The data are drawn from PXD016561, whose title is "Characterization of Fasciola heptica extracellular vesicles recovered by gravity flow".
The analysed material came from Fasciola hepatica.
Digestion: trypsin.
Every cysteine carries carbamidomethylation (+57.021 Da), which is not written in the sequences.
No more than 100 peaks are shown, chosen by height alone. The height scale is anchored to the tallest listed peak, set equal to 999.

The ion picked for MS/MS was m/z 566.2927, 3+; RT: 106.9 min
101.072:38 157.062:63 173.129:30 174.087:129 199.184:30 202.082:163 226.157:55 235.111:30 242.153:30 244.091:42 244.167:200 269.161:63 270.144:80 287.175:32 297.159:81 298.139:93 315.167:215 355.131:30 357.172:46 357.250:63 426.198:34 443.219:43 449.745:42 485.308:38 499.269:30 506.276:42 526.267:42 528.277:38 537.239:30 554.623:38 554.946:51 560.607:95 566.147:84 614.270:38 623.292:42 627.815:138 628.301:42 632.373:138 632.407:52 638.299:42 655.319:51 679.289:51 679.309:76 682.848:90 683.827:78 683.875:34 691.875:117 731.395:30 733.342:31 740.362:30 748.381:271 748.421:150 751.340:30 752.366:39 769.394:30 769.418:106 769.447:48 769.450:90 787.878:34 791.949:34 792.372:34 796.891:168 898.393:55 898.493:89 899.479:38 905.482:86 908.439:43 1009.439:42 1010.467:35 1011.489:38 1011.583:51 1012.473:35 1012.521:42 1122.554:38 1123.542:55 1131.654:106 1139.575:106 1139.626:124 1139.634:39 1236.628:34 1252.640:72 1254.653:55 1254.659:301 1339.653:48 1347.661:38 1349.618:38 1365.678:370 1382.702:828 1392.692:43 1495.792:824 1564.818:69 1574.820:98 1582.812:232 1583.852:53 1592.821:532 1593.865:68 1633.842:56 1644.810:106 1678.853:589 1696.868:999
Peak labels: 1696.868 = p | 1382.702 = y11 | 1495.792 = y12 | 1365.678 = y11-NH3 | 1582.812 = y13 | 315.167 = b3 | 244.167 = y2 | 202.082 = b2 | 632.373 = y5 | 627.815 = y10++ | 174.087 = a2 | 1139.626 = y9 | 560.607 = p-NH3+++ | 298.139 = b3-NH3 | 682.848 = y11-H2O++ | 898.493 = y7 | 297.159 = b3-H2O | 1564.818 = y13-H2O | 357.250 = y3 | 226.157 = y2-H2O | 1254.653 = y10 | 769.447 = y6 | 443.219 = b4 | 244.091 = internal QD | 449.745 = y7++ | 506.276 = y8++ | 528.277 = y13+++ | 101.072 = imm Q | 485.308 = y4 | 426.198 = b4-NH3 | 1236.628 = y10-H2O | 287.175 = a3 | 499.269 = y12+++
Peptide call: NSLQDQLEHFQLPK, very high, 99%
PTMs: none | Monoisotopic mass: 1695.8580 Da | Precursor error: -1.0 ppm | Share of listed intensity explained: 51% | Cleavages seen: 12 of 13 | Source protein: Programmed cell death 6-interacting protein (D915_006038, A0A4E0RX62) | Position in protein: 502-515 | Organism: Fasciola hepatica | Stretches of unproven order: P13-K14